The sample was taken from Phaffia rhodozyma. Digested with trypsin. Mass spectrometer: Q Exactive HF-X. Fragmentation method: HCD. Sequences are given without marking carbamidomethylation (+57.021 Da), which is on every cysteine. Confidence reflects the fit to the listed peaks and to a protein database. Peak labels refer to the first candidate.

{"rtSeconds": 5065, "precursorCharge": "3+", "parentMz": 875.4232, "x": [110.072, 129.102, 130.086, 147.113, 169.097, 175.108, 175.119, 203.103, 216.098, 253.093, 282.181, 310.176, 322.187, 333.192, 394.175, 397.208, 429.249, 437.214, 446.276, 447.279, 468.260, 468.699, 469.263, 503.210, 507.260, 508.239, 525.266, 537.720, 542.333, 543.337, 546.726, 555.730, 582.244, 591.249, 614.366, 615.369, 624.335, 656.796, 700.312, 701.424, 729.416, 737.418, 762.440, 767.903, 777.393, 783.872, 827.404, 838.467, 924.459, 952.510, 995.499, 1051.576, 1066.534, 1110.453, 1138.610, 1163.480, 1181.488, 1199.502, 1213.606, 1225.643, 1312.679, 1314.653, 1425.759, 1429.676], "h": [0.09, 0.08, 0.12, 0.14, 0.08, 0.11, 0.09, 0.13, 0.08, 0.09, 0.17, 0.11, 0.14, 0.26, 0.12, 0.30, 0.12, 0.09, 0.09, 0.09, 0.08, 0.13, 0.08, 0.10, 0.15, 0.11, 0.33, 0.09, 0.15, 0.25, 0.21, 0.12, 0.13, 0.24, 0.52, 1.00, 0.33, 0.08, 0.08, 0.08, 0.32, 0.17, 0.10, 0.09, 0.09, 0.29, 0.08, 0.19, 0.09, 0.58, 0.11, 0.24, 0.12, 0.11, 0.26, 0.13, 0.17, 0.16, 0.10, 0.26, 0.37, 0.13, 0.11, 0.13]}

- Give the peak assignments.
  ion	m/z
y1 +K	147.113
y2 +Y	310.176
y3 +S	397.208
y4 +Q	525.266
y5 +V	624.335
y6 +L	737.418
y7 +T	838.467
y8 +N	952.510
y9 +V	1051.576
y10 +S	1138.610
y11 +S	1225.643
y12 +S	1312.679
y13 +L	1425.759
b2 +TT	203.103
b14	1199.502
y1-H2O	129.102
y1-NH3	130.086
y4-H2O	507.260
y4-NH3	508.239
b13-H2O	1110.453
b14-H2O	1181.488
a2	175.108
internal NT	216.098

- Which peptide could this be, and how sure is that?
  TTGSTSSGSSTSSALSSSVNTLVQSYK
Certainty: 0.99

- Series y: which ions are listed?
  y1, y2, y3, y4, y5, y6, y7, y8, y9, y10, y11, y12 and y13.

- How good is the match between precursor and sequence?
  Calculated m/z: 875.4226; error: +0.7 ppm.

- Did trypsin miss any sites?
  No missed sites.

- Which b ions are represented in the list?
  b2 and b14.